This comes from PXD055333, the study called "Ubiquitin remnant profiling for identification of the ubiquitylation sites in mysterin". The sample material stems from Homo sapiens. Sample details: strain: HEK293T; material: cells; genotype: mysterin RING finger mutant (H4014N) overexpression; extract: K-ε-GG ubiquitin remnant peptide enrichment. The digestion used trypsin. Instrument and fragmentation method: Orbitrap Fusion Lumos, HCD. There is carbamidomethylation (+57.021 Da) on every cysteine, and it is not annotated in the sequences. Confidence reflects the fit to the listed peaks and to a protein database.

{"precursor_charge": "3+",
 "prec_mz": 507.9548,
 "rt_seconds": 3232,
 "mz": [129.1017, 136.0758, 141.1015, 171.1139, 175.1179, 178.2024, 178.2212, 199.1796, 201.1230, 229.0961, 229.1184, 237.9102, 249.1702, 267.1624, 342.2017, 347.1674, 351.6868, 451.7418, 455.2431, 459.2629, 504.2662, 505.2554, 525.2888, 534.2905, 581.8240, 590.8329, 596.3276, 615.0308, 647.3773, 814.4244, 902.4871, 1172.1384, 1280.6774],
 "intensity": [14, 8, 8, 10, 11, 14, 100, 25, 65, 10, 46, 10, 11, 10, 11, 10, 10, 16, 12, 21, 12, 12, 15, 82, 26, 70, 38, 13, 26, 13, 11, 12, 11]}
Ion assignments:
- y1, 175.1179
- y4, 459.2629
- y5, 596.3276
- y9(2+), 534.2905
- y10(2+), 590.8329
- y11(2+), 647.3773
- b2, 229.1184
- b3, 342.2017
- y9-H2O(2+), 525.2888
- y10-H2O(2+), 581.8240
- a2, 201.1230
- internal IG, 171.1139
Peptide call: DLLIGTAK(+114.04)HGLNR (prob. 99%)
Elemental formula: C65H112N22O20
Calculated monoisotopic mass: 1520.8423 Da
Protein: Chromodomain-helicase-DNA-binding protein 6 (CHD6, Q8TD26)
Taxon: Homo sapiens
Measured neutral mass: 1520.843 Da
Residues whose order the peaks leave open: D1-L2, G5-K8, G10-N12